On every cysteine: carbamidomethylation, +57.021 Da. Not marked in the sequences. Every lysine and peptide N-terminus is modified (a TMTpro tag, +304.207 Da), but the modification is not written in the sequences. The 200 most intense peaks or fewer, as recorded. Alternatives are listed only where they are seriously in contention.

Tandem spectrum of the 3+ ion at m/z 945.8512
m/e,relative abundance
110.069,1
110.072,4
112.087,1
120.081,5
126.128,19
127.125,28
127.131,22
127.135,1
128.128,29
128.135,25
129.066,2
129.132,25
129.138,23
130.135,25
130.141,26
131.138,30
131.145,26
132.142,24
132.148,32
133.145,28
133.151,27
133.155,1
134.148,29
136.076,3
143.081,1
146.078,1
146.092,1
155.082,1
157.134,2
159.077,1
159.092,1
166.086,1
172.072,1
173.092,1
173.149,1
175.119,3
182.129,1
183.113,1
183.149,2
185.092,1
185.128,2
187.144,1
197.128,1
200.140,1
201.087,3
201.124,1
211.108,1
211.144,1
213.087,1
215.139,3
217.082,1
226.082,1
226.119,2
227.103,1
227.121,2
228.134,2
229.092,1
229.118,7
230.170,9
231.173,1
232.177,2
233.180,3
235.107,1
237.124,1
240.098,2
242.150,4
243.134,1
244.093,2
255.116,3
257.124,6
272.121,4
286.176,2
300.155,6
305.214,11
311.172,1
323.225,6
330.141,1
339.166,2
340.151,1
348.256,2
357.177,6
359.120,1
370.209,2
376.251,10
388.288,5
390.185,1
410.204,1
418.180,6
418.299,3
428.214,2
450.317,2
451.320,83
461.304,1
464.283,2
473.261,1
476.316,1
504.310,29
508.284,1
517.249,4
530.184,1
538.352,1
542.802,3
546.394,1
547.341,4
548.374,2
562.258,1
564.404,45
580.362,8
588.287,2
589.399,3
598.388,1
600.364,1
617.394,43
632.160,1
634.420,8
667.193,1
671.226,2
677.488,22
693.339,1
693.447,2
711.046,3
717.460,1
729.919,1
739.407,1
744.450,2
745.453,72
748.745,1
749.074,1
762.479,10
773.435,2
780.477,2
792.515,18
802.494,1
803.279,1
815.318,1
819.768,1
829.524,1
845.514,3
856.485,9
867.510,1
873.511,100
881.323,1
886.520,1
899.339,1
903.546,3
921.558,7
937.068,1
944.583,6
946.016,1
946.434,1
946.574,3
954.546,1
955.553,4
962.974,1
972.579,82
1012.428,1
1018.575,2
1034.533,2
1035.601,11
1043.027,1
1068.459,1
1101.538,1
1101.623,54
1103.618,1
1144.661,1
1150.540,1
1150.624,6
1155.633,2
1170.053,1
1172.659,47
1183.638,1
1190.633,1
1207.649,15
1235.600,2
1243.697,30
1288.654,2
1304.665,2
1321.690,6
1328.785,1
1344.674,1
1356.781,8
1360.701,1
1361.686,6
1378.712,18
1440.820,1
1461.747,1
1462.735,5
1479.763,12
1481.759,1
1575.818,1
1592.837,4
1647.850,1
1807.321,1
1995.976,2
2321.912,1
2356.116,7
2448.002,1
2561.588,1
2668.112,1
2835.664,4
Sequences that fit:
  AQLQQVEAALTGNGDNEDLLK - confident
Modifications: only the fixed ones
Chemical formula: C109[13C]14H205N29[15N]4O42
Precursor error: +1.6 ppm
Explained intensity: 86%
Bond coverage: 20 of 20
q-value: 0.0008
From protein: Survival of motor neuron-related-splicing factor 30 (SMNDC1, A0A9F2WFT7)
Protein's organism: Python bivittatus
Residues whose order the peaks leave open: none
Interpreted peaks:
reporter ion	126.128
reporter ion	127.125
reporter ion	127.131
reporter ion	127.135
reporter ion	128.128
reporter ion	128.135
reporter ion	129.132
reporter ion	129.138
reporter ion	130.135
reporter ion	130.141
reporter ion	131.138
reporter ion	131.145
reporter ion	132.142
reporter ion	132.148
reporter ion	133.145
reporter ion	133.151
reporter ion	133.155
reporter ion	134.148
int AA	143.081
int AL-CO	157.134
int TG	159.077
int GN	172.072
int EA-CO	173.092
int AL	185.128
int LT-CO	187.144
int LT-H2O	197.128
int QV-CO	200.140
int EA	201.087
int VE-CO	201.124
int VE-H2O	211.108
int LT	215.139
int NE-H2O	226.082
int QV	228.134
int GNG	229.092
int VE	229.118
int QL	242.150
int NE	244.093
int QQ	257.124
int EAA	272.121
int ALT	286.176
int VEA	300.155
intact tag	305.214
int TGNG	330.141
int QVE-H2O	339.166
a1	348.256
int QVE	357.177
int DNE	359.120
int QLQ	370.209
b1	376.251
int QVEA	428.214
y1	451.320
a2	476.316
b2	504.310
y2-H2O	546.394
y2	564.404
a3	589.399
b3-NH3	600.364
b3	617.394
y3	677.488
a4	717.460
b4	745.453
y4	792.515
a5	845.514
b5-NH3	856.485
b5	873.511
y5-H2O	903.546
y5	921.558
a6	944.583
b6-NH3	955.553
b6	972.579
y6-NH3	1018.575
y6	1035.601
b7	1101.623
a8	1144.661
y7	1150.624
b8-NH3	1155.633
b8	1172.659
y8-NH3	1190.633
y8	1207.649
b9	1243.697
y9-NH3	1304.665
y9	1321.690
a10	1328.785
b10	1356.781
y10-H2O	1360.701
y10-NH3	1361.686
y10	1378.712
y11-H2O	1461.747
y11-NH3	1462.735
y11	1479.763
y12-NH3	1575.818
y12	1592.837

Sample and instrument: Species of origin: Python bivittatus. Experimental condition: material: heart ventricle tissue; mixed: pooled feeding timepoints (TMT multiplex). Protein cleavage by trypsin. Mass spectrometer: Q Exactive HF-X. Fragment peaks have been charge-reduced to 1+ wherever their charge could be determined.